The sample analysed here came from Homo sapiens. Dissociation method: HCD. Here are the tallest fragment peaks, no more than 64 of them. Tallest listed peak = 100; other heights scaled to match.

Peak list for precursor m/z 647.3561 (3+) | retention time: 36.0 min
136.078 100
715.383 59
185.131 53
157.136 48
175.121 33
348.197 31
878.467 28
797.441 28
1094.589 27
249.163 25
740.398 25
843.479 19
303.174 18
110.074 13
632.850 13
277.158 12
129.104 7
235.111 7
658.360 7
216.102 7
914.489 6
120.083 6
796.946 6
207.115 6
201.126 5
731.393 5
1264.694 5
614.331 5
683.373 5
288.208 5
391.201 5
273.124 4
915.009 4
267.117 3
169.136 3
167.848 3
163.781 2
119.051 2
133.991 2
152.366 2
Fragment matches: {"y1": 175.12, "y6": 658.36, "y7": 715.38, "y8": 843.48, "y11": 1094.59, "y13": 1264.69, "y13++": 632.85, "y14++": 683.37, "y15++": 740.40, "y16++": 796.95, "y17++": 878.47, "b2": 185.13, "b3": 348.20, "y2-NH3": 273.12, "y15-H2O++": 731.39, "a2": 157.14, "internal-SL": 201.13, "internal-AY-CO": 207.12, "internal-NT": 216.10, "internal-AY": 235.11, "internal-YL-CO": 249.16, "internal-YL": 277.16, "internal-YLN": 391.20, "imm H": 110.07, "imm Y": 136.08}
Likeliest peptide: IAYLNTGIGGHKGPSLADR [0.99]
PTMs: none
Molecular formula: C85H138N26O26
Error: +9.7 ppm
Matched intensity: 85%
Protein match: Transcriptional repressor p66-beta (GATAD2B, Q8WXI9)
Protein's organism: Homo sapiens